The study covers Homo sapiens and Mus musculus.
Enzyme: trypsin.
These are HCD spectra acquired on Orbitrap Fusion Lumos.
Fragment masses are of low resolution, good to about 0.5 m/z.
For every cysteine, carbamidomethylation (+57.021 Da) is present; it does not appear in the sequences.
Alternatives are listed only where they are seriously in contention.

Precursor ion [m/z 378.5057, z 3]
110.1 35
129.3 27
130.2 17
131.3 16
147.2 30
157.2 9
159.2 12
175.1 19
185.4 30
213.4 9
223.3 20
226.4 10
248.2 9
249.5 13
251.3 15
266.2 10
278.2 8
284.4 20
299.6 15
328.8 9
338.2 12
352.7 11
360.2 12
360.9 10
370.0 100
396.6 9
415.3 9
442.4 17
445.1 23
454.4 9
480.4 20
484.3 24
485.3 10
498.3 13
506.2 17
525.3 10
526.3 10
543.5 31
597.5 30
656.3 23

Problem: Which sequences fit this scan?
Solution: SSAPSHSMSSR (0.99)

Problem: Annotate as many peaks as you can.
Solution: 110.1: Imm-H | 147.2: a2 | 157.2: y1-18 or b2-18 | 175.1: y1 or b2 | 284.4: y5^2 or b6^2 | 352.7: y6^2 | 396.6: y7^2 | 445.1: y8^2

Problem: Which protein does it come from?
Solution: Disks large-associated protein 4 (Dlgap4, B1AZP2, Mus musculus), residues 701 to 711.